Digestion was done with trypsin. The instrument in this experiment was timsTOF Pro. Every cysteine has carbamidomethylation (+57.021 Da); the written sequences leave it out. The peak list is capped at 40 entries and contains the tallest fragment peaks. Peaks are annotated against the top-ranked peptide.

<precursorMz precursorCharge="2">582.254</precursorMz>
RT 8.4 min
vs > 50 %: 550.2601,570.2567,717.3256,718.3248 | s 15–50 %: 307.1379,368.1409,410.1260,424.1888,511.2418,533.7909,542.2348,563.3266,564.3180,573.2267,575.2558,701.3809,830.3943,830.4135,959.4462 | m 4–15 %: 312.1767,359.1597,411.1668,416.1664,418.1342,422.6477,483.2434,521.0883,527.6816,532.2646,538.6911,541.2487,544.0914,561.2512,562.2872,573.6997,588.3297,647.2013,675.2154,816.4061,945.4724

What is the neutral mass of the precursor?
(m/z − 1.00728) × 2 = 1162.493 Da.

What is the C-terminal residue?
R (arginine).

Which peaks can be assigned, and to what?
717.3256: y_5; 570.2567: y_4; 550.2601: parent-CH4SO++; 830.4135: y_6; 959.4462: y_7; 424.1888: y_3-NH3; 312.1767: y_2; 359.1597: y_5++

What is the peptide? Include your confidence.
M[Oxidation]GEIFEEHR (prob. 99%)

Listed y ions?
y2, y4, y5, y6 and y7.

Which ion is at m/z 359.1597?
It is y_5++ at m/z 359.1597: the last 5 residues (FEEHR), charge 2+.

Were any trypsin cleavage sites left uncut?
No.